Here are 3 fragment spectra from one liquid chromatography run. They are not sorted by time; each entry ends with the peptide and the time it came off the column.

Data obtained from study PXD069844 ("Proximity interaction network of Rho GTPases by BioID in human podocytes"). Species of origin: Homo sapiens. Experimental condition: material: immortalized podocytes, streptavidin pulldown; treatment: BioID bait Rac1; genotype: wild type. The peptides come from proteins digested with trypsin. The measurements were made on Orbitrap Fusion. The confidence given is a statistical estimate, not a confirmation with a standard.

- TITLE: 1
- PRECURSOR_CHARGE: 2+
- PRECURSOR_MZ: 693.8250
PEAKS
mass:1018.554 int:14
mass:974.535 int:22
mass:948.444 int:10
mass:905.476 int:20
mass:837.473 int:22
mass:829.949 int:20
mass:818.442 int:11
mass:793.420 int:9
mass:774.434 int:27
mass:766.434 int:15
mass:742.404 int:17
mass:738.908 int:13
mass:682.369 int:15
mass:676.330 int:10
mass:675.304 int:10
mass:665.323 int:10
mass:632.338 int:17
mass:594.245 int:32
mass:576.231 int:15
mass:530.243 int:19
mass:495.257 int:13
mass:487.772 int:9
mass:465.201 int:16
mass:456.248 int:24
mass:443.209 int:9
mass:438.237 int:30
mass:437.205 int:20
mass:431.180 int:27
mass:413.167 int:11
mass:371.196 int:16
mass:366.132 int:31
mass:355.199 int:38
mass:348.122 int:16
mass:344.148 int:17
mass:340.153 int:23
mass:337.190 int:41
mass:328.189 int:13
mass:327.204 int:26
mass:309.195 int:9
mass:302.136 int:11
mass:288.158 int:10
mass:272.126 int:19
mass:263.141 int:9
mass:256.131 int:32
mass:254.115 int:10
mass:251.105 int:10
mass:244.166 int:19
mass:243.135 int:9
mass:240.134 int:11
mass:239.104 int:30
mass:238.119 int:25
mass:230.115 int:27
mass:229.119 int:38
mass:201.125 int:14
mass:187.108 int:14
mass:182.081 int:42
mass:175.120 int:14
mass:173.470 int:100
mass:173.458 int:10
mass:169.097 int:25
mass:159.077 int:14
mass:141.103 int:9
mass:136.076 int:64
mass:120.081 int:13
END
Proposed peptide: YSDVEVPASVTGY 99%
Marked peaks: {"immonium Y": 136.076, "y1": 182.081, "internal PAS-H2O": 238.119, "y2": 239.104, "b2": 251.105, "internal PAS": 256.131, "internal SVT": 288.158, "internal SDV": 302.136, "internal VEV": 328.189, "y3": 340.153, "internal DVE": 344.148, "b3-H2O": 348.122, "internal VPAS": 355.199, "b3": 366.132, "internal SDVE": 431.180, "a4": 437.205, "internal PASVT": 456.248, "b4": 465.201, "b5-H2O": 576.231, "b5": 594.245, "b6-H2O": 675.304, "y7-H2O": 676.330, "y8": 793.420, "b9": 948.444}
tR = 112.5 min

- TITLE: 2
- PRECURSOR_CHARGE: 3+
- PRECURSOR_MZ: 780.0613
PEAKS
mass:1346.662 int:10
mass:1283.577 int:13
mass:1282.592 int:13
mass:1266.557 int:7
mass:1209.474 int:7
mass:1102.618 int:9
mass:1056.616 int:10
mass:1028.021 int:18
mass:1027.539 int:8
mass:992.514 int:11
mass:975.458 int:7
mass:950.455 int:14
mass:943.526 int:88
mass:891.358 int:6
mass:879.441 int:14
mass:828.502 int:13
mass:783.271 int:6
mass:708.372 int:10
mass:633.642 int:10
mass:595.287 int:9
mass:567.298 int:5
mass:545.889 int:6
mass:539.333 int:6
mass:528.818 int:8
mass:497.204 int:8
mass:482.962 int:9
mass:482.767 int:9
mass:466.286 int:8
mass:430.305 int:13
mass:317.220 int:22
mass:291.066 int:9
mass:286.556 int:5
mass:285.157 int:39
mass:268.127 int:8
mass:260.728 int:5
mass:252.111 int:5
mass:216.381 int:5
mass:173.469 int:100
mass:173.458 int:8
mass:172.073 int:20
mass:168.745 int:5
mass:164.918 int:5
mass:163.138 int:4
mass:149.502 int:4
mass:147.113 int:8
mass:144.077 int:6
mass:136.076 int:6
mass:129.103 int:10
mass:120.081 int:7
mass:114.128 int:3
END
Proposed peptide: NGLLTEHNIC(+58.01)EIN(+0.98)GQNVIGLK 98%
Marked peaks: {"y1-H2O": 129.103, "a2": 144.077, "y1": 147.113, "b2": 172.073, "internal HN": 252.111, "b3-NH3": 268.127, "b3": 285.157, "internal C(+58.01)E": 291.066, "y3": 317.220, "y4": 430.305, "y10++": 528.818, "y8": 828.502, "b8": 879.441, "y9": 943.526, "b9": 992.514, "y18++": 1027.539, "y10": 1056.616, "b11": 1282.592, "y12": 1346.662}
tR = 115.7 min

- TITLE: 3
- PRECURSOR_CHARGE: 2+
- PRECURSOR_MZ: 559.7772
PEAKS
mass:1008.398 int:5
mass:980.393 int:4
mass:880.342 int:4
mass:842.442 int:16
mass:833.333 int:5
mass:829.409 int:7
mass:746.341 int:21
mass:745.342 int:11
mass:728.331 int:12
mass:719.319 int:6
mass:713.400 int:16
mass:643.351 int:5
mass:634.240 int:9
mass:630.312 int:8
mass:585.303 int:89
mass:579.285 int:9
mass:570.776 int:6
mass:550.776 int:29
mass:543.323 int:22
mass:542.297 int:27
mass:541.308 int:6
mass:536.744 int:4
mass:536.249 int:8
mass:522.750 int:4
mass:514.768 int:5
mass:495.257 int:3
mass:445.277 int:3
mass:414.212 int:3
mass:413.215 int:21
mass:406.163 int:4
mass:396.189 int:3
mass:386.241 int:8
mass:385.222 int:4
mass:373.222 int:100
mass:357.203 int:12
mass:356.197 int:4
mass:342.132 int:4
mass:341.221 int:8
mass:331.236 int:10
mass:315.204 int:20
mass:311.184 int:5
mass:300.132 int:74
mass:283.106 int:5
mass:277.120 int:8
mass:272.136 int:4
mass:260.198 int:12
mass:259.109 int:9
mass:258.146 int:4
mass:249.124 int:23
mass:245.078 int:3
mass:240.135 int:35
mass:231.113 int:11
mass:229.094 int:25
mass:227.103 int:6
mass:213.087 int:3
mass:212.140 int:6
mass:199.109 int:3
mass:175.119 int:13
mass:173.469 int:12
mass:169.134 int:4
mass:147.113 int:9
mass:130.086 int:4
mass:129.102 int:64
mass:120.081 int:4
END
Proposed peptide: EFEKPDPTR 99%
Marked peaks: {"immonium F": 120.081, "y1": 175.119, "internal PT": 199.109, "internal PD": 213.087, "internal EK-H2O": 240.135, "a2": 249.124, "internal EK": 258.146, "b2-H2O": 259.109, "b2": 277.120, "y3-NH3": 356.197, "y6++": 357.203, "y3": 373.222, "b3": 406.163, "y7-NH3++": 413.215, "y8++": 495.257, "precursor-H2O++": 550.776, "y5": 585.303, "y6": 713.400, "b6-H2O": 728.331, "b6": 746.341, "y7": 842.442}
tR = 48.2 min